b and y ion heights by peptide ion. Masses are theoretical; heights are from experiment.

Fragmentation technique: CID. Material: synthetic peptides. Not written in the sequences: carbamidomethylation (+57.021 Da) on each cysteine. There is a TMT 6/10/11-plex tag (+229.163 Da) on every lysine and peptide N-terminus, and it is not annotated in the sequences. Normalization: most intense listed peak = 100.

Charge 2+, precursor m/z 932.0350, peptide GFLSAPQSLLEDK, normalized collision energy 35
287.192 6 b1
376.276 44 y1
434.260 24 b2
491.303 14 y2
547.344 28 b3
579.832 1 y8^2
615.351 1 y9^2
620.345 13 y3
634.376 55 b4
705.413 56 b5
733.429 17 y4
788.943 3 y12^2
802.466 2 b6
846.513 8 y5
933.545 3 y6
1017.557 7 b8
1061.604 2 y7
1130.641 9 b9
1158.657 100 y8
1229.694 20 y9
1243.725 9 b10
1316.726 26 y10
1372.767 11 b11
1429.810 9 y11
1487.794 39 b12
1576.878 3 y12

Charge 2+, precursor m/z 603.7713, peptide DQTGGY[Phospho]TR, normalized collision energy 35
175.119 6 y1
276.167 4 y2
317.123 3 y5^2
345.197 100 b1
367.647 2 y6^2
473.256 34 b2
519.196 7 y3
574.303 54 b3
576.218 25 y4
631.325 10 b4
633.239 33 y5
688.346 21 b5
734.287 30 y6
862.345 9 y7
931.376 20 b6
1032.424 25 b7

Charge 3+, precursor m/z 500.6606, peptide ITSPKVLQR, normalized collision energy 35
175.119 24 y1
303.178 3 y2
343.254 18 b1
416.262 5 y3
436.798 1 y5^2
444.302 7 b2
485.324 15 y6^2
493.326 70 b5^2
515.330 5 y4
528.840 44 y7^2
531.334 10 b3
542.860 72 b6^2
579.364 50 y8^2
599.402 74 b7^2
663.431 100 b8^2
872.588 1 y5
969.641 3 y6
1056.673 2 y7
1157.720 1 y8

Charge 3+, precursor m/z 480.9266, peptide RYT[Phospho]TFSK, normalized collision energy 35
193.639 5 b1^2
275.171 5 b2^2
305.692 1 y3^2
365.678 43 b3^2
376.276 35 y1
386.271 11 b1
416.202 6 b4^2
446.723 4 y5^2
463.308 100 y2
489.736 12 b5^2
533.252 7 b6^2
549.335 2 b2
610.376 36 y3
711.424 67 y4

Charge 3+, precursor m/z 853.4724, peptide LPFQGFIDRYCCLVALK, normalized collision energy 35
343.254 14 b1
376.276 12 y1
489.360 6 y2
560.397 9 y3
587.375 1 b3
652.372 3 b9^2
659.465 6 y4
706.391 28 y9^2
715.434 3 b4
733.903 3 b10^2
763.905 5 y10^2
772.549 4 y5
813.919 2 b11^2
820.447 5 y11^2
893.981 2 y12^2
919.524 3 b6
922.492 5 y13^2
932.580 2 y6
950.476 5 b13^2
986.521 3 y14^2
1000.010 6 b14^2
1032.608 3 b7
1035.529 7 b15^2
1060.055 3 y15^2
1092.611 10 y7
1108.582 100 y16^2
1147.635 7 b8
1255.674 2 y8

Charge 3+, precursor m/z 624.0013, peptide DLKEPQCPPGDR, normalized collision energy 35
175.119 1 y1
271.140 2 y5^2
290.146 3 y2
345.197 16 b1
351.155 1 y6^2
408.273 12 b3^2
444.220 5 y4
458.281 24 b2
463.711 5 y8^2
472.794 90 b4^2
521.321 4 b5^2
541.273 23 y5
585.350 33 b6^2
665.365 34 b7^2
701.304 12 y6
706.861 6 y10^2
713.892 4 b8^2
762.418 4 b9^2
763.403 47 y11^2
790.929 5 b10^2
815.539 4 b3
848.442 100 b11^2
926.415 49 y8
944.582 12 b4
1055.458 4 y9
1169.693 3 b6
1329.724 5 b7

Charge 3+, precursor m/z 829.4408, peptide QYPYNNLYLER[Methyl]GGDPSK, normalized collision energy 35
358.229 3 b1
376.276 4 y1
463.308 1 y2
480.277 1 y7^2
521.292 4 b2
560.361 42 y3
732.409 1 y5
781.408 1 b4
789.430 4 y6
849.446 1 b11^2
963.981 100 b14^2
983.515 10 y15^2
1009.494 1 b6
1065.047 7 y16^2
1122.578 2 b7
1285.641 1 b8

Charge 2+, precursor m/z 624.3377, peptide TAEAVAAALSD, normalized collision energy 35
221.077 8 y2
334.161 33 y3
405.198 17 y4
476.235 17 y5
547.272 42 y6
602.335 33 b4
646.341 8 y7
701.403 42 b5
717.378 8 y8
772.440 33 b6
843.477 67 b7
846.420 8 y9
914.514 100 b8
1027.599 17 b9

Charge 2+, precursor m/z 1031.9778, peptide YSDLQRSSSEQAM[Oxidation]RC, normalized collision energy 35
595.292 60 b3
734.835 40 y12^2
942.957 60 b14^2
992.536 100 b6
1382.675 20 b10

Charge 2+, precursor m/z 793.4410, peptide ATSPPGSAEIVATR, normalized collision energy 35
301.207 15 b1
347.204 2 y3
402.255 20 b2
446.272 4 y4
489.287 39 b3
500.775 2 y10^2
549.301 17 y11^2
559.356 22 y5
586.340 4 b4
683.393 1 b5
688.399 4 y6
740.414 7 b6
759.436 5 y7
827.446 5 b7
846.468 3 y8
898.483 3 b8
903.489 9 y9
1000.542 21 y10
1027.526 24 b9
1097.595 100 y11
1140.610 8 b10
1184.627 25 y12
1239.678 9 b11
1285.675 31 y13
1310.715 6 b12
1411.763 5 b13